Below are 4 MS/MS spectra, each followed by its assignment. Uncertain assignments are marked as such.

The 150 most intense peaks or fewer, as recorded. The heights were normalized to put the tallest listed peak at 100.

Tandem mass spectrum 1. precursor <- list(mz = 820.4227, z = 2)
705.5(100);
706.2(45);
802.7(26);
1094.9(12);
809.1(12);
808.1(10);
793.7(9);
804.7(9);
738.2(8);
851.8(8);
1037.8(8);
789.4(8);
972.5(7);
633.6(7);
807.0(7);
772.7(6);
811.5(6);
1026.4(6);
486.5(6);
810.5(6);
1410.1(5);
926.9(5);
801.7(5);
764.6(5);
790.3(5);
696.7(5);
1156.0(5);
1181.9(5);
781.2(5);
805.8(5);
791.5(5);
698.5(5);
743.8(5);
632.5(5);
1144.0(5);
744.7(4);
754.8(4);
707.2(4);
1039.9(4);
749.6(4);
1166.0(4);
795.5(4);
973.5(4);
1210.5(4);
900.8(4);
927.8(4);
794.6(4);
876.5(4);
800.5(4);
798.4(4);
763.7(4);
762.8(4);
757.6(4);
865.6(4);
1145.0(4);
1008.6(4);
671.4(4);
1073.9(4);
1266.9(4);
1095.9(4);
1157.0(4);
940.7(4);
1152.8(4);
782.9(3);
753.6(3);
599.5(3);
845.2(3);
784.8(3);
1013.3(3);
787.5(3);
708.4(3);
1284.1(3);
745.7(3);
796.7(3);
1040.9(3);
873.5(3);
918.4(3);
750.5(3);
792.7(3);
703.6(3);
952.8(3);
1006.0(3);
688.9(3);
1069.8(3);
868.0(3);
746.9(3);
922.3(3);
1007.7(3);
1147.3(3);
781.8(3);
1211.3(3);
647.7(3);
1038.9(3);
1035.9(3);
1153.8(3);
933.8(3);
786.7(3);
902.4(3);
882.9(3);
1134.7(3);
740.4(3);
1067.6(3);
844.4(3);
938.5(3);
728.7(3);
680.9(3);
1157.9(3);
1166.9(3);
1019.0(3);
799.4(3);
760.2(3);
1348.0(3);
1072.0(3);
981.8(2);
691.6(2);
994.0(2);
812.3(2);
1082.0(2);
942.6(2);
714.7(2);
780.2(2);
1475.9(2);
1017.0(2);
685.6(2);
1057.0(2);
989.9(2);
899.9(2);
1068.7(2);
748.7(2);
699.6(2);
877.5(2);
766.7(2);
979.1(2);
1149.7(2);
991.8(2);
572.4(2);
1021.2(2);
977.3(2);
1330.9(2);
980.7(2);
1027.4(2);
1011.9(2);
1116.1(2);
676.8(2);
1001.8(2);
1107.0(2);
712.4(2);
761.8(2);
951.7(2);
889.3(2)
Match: MVPFAGWSMPLLYK
Match probability: 0.99
Also possible: none
Annotation: y5 (633.6), y12²⁺ (705.5), y6 (764.6), y7 (851.8), b9 (1007.7), y8 (1037.8), y8 iso1 (1038.9), y9 (1094.9), y9 iso1 (1095.9), b12 (1330.9)

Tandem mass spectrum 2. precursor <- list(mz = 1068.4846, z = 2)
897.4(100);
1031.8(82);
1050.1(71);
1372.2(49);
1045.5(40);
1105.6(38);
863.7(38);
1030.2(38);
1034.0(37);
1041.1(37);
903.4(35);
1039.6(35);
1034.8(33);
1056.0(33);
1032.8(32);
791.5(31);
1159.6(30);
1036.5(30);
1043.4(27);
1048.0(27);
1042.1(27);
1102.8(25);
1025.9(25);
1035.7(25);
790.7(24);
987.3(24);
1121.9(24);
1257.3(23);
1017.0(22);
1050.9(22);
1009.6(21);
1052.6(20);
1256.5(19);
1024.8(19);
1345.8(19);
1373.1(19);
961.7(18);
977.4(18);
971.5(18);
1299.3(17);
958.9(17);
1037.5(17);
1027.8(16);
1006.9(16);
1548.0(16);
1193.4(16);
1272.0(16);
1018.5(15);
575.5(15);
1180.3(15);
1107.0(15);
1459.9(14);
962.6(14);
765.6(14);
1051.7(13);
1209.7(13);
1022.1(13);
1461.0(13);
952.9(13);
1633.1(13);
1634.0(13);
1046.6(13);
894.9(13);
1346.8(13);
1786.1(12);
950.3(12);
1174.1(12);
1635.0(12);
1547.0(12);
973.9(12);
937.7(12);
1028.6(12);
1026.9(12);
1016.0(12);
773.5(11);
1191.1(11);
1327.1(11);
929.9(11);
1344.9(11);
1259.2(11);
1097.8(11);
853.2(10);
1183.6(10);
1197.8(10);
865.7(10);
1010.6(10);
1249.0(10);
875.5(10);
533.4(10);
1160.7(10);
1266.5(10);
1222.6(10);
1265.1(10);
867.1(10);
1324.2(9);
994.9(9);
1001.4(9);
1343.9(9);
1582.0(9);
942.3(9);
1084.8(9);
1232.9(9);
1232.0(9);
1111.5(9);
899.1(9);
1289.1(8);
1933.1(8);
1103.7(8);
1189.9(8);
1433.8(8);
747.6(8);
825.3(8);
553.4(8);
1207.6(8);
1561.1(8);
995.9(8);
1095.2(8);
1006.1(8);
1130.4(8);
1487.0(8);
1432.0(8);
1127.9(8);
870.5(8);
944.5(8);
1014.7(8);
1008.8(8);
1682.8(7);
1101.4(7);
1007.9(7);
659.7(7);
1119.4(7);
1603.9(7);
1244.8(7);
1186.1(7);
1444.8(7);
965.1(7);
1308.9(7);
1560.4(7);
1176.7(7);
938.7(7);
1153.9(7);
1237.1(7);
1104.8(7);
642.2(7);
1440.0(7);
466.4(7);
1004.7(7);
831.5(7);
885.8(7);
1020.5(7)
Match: [+42.0106]-M[+15.9949]DVEEEGDAAPAPGPAPAPTR
Match probability: 0.90
Also possible: none
Annotation: b4 (533.4), b6-H2O (773.5), b6 (791.5), b7-NH3 (831.5), y9 (863.7), y18²⁺ (867.1), y11-NH3 (1014.7), y11 (1031.8), y11 iso1 (1032.8), y12-H2O (1084.8), y12 (1102.8), y12 iso1 (1103.7), b10 (1105.6), y15 (1345.8), y15 iso1 (1346.8), y17 (1603.9)

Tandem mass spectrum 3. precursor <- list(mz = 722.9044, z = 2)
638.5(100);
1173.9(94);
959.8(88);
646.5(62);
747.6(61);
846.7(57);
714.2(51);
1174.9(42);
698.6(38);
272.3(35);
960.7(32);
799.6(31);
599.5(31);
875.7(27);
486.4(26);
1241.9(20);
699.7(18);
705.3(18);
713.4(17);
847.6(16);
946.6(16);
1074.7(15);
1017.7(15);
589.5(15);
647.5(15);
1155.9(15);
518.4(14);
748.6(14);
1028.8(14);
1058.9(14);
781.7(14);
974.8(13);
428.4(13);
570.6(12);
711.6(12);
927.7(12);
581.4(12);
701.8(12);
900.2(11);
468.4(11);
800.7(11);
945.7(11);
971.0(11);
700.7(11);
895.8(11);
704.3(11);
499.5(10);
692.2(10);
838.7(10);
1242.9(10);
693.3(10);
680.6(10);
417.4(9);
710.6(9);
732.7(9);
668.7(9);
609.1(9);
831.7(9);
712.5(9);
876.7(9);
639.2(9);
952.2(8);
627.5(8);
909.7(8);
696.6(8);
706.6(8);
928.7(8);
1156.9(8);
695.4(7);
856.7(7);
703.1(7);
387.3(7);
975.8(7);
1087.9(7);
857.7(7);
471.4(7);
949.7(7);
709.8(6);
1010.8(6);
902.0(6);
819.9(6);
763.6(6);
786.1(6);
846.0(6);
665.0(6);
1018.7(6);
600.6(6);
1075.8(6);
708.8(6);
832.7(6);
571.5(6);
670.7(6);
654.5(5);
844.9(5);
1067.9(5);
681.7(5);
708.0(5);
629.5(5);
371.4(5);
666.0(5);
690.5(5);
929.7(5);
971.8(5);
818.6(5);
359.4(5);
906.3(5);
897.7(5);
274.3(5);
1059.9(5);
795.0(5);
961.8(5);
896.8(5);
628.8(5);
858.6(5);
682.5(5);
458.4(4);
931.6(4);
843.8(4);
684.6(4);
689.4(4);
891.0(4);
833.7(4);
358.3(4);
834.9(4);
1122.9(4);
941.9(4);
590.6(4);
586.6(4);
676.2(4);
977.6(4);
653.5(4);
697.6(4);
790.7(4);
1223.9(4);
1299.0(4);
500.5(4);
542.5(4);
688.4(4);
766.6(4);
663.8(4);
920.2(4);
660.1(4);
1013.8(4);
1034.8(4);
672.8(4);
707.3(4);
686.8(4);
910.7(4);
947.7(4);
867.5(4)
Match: TGDLVLVTGATGGVGK
Match probability: 0.99
Also possible: none
Annotation: b3 (274.3), a4 (359.4), b4 (387.3), y5 (417.4), b5-H2O (468.4), b5 (486.4), y6 (518.4), b6-H2O (581.4), y7 (589.5), y7 iso1 (590.6), b6 (599.5), b6 iso1 (600.6), y8-NH3 (629.5), y8 (646.5), y8 iso1 (647.5), a7 (670.7), b7-H2O (680.6), b7-H2O iso1 (681.7), b7 (698.6), b7 iso1 (699.7), precursor-H2O²⁺ (714.2), y9 (747.6), y9 iso1 (748.6), b8 (799.6), b8 iso1 (800.7), b9-H2O (838.7), y10 (846.7), y10 iso1 (847.6), b9 (856.7), b10-H2O (909.7), b10-H2O iso1 (910.7), b10 (927.7), b10 iso1 (928.7), y11 (959.8), y11 iso1 (960.7), b11-H2O (1010.8), b11 (1028.8), y12 (1058.9), y12 iso1 (1059.9), b14-H2O (1223.9), b14 (1241.9), b14 iso1 (1242.9)

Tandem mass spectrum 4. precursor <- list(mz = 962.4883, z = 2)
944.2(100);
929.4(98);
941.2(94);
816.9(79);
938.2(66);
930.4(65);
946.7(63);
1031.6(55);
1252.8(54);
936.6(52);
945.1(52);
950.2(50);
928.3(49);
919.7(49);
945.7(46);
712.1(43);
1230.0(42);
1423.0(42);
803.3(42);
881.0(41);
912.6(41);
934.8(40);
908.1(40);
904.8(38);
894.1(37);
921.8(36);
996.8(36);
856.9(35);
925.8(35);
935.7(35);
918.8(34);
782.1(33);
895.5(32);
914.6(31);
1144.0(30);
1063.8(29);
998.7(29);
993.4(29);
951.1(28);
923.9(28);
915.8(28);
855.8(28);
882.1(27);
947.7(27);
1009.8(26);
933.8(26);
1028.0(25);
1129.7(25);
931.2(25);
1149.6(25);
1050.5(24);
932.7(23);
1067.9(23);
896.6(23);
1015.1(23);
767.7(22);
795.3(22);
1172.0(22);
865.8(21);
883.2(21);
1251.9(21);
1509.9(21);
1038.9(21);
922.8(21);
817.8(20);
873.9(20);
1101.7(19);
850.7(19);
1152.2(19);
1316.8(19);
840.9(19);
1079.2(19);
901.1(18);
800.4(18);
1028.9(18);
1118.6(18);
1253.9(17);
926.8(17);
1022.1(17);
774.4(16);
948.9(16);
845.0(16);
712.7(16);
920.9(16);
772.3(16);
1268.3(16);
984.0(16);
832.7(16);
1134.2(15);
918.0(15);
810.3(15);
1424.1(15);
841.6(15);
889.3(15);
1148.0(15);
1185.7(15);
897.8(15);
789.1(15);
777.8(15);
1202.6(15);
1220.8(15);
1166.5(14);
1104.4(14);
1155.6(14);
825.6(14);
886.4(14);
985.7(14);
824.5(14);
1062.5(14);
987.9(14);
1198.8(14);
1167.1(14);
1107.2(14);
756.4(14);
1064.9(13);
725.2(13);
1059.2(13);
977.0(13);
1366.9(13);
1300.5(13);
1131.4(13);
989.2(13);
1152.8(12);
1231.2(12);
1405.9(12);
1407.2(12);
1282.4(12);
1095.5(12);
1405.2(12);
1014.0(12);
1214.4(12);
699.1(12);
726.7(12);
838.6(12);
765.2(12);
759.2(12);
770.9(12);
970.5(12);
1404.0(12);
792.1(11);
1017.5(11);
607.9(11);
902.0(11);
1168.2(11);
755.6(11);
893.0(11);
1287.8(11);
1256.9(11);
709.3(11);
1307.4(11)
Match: DEVASPGGTTIAGLHELEK
Match probability: 0.25
Also possible: something else [0.75]
Annotation: y14²⁺ (712.1), y14 (1423.0), y14 iso1 (1424.1), y15 (1509.9)

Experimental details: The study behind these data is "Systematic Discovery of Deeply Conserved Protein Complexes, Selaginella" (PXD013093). Source organism: Selaginella moellendorffii. The protein sample was treated with trypsin for digestion. Measurements were performed with Orbitrap Fusion Lumos as the instrument. The fragment scans are low resolution (about ±0.5 m/z).